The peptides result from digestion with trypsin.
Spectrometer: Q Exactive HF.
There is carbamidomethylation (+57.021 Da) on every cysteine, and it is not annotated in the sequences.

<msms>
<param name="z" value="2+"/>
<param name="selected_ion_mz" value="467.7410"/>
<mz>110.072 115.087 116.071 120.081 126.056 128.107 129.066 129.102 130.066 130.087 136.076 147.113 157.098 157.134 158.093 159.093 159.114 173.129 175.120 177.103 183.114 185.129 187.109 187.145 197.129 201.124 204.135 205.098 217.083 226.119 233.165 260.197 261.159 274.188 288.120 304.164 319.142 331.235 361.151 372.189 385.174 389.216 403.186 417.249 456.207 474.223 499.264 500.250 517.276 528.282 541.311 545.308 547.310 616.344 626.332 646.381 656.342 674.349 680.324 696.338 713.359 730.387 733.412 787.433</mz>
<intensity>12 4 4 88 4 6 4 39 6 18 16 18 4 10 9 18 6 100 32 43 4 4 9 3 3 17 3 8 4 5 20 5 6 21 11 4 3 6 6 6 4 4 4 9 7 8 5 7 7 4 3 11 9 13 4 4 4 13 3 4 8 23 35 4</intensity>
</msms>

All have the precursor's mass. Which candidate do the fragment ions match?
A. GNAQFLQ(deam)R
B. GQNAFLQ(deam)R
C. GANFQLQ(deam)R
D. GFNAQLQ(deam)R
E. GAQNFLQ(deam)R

Option D, GFNAQLQ(deam)R.

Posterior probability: 99%
Ions assigned: 120.081 is Imm-F; 158.093 is y1-NH3; 175.120 is y1; 177.103 is a2; 205.098 is b2; 304.164 is y2; 319.142 is b3; 417.249 is y3; 528.282 is y4-NH3; 545.308 is y4; 616.344 is y5; 713.359 is y6-NH3; 730.387 is y6